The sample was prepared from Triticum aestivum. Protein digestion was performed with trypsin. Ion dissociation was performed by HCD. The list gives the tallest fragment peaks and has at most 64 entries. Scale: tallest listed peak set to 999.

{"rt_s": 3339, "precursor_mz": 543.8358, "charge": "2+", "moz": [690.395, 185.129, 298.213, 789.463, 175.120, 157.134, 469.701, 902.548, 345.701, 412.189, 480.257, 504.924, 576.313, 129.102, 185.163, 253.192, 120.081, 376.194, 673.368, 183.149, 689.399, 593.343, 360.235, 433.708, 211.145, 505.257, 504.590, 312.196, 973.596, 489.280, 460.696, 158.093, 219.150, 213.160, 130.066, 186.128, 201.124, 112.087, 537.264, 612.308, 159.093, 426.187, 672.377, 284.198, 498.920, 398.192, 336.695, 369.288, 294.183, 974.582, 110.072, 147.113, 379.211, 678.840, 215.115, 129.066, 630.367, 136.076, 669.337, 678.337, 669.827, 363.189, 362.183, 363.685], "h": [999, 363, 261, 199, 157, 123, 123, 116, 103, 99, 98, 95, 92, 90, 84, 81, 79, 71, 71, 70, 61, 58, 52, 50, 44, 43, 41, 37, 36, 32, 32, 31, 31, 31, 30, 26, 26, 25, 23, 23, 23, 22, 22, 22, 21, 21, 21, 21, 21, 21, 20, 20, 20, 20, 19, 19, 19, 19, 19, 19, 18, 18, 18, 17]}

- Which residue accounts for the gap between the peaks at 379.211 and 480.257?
  A difference of 101.046 is observed; it matches threonine (T), residue mass 101.048.

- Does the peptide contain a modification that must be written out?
  No, none to report.

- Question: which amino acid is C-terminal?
  Arginine, R.

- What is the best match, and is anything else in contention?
  LAIVPLTFGR (prob. 99%)

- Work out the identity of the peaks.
  112.087 imm. R-NH3, 120.081 imm. F, 157.134 a2, 158.093 y1-NH3, 175.120 y1, 183.149 int. PL-CO, 185.129 b2, 211.145 int. PL, 213.160 int. IV, 215.115 y2-NH3, 284.198 int. AIV, 298.213 b3, 336.695 y6-H2O(2+), 345.701 y6(2+), 362.183 y3-NH3, 379.211 y3, 480.257 y4, 576.313 y5-NH3, 593.343 y5, 673.368 y6-NH3, 690.395 y6, 789.463 y7, 902.548 y8

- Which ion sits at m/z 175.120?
  Ion: y1. m/z: 175.120. Corresponds to the last residue (R), charge 1+.

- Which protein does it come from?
  valine--tRNA ligase (CAMPLR22A2D_LOCUS2448, A0A7H4LGV0), residues 328 to 337; number of other genes with the same peptide: 5.